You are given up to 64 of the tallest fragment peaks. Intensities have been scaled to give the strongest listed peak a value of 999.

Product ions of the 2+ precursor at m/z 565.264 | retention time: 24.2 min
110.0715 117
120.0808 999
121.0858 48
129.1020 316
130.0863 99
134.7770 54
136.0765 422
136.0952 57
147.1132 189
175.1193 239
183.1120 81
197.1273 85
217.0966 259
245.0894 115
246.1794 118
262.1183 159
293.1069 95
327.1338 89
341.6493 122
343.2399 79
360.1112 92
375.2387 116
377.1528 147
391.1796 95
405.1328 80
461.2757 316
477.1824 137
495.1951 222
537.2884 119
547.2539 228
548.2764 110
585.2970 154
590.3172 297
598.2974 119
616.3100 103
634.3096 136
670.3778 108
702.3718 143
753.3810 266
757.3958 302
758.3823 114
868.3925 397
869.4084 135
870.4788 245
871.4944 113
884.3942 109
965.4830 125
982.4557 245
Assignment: FNDYESQVK - 99%
Calculated monoisotopic mass: 1128.5088 Da; Explained intensity: 49%
Labelled peaks:
110.0715 117 ?
120.0808 999 F immonium
121.0858 48 F immonium isotope
129.1020 316 y1-H2O
130.0863 99 y1-NH3
134.7770 54 ?
136.0765 422 Y immonium
136.0952 57 ?
147.1132 189 y1
175.1193 239 ?
183.1120 81 ?
197.1273 85 ?
217.0966 259 ?
245.0894 115 b2-NH3
246.1794 118 y2
262.1183 159 b2
293.1069 95 ?
327.1338 89 ?
341.6493 122 ?
343.2399 79 ?
360.1112 92 ?
375.2387 116 ?
377.1528 147 b3
391.1796 95 ?
405.1328 80 ?
461.2757 316 y4
477.1824 137 ?
495.1951 222 ?
537.2884 119 ?
547.2539 228 ?
548.2764 110 ?
585.2970 154 ?
590.3172 297 y5
598.2974 119 ?
616.3100 103 ?
634.3096 136 ?
670.3778 108 ?
702.3718 143 ?
753.3810 266 y6
757.3958 302 ?
758.3823 114 ?
868.3925 397 y7
869.4084 135 ?
870.4788 245 ?
871.4944 113 ?
884.3942 109 ?
965.4830 125 ?
982.4557 245 y8

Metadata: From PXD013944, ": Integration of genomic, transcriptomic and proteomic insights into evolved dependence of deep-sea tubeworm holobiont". Sample details: organism: Paraescarpia echinospica with endosymbiont; material: trophosome; setting: deep-sea cold seep. The protease used was trypsin. Instrument: LTQ Orbitrap.